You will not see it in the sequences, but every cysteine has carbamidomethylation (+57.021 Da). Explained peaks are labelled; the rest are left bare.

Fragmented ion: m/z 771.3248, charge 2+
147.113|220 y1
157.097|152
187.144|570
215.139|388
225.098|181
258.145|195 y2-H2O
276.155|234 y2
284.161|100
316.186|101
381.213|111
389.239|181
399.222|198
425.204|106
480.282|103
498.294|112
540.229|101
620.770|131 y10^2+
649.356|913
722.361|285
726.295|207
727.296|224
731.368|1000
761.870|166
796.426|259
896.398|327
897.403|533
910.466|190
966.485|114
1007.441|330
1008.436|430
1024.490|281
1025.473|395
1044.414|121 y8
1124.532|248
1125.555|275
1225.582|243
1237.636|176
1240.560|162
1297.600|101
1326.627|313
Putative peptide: DWPVYQEGCMEK
Estimated confidence: strong
Monoisotopic mass: 1540.6327 Da; Error: +1.6 ppm; Intensity explained: 9%; Backbone bonds with an ion: 4 of 11; Protein: CD82 antigen (CD82, A0AAA9RU66); Position in protein: 325-336; Taxon: Bos taurus; Precursor neutral mass: 1540.635 Da; Stretches of unproven order: D1-W2, P3-V4, Y5-M10
Probable second peptide in the scan: VGSGDTNNFPYLEK, charge 2, m/z 770.87; its peaks: b2 157.10, y3 389.24, y5 649.36, y6 796.43, y7 910.47, y9 1125.56, y11 1297.60

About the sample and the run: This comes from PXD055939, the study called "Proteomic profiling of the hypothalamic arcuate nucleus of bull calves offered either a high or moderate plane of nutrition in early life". The sample was taken from Bos taurus. The study asks how a high versus moderate plane of nutrition from 2 to 12 weeks of age affects the proteome of the hypothalamic arcuate nucleus in dairy bull calves, in the context of earlier reproductive development. Arcuate nucleus tissue was collected at 12 weeks of age from calves in both diet groups and analysed by label-free proteomics, alongside miRNA and mRNA sequencing. The sample: material: hypothalamic arcuate nucleus. Enzymatic digestion was performed using trypsin. Instrument used: Q Exactive HF. Fragmentation used: HCD.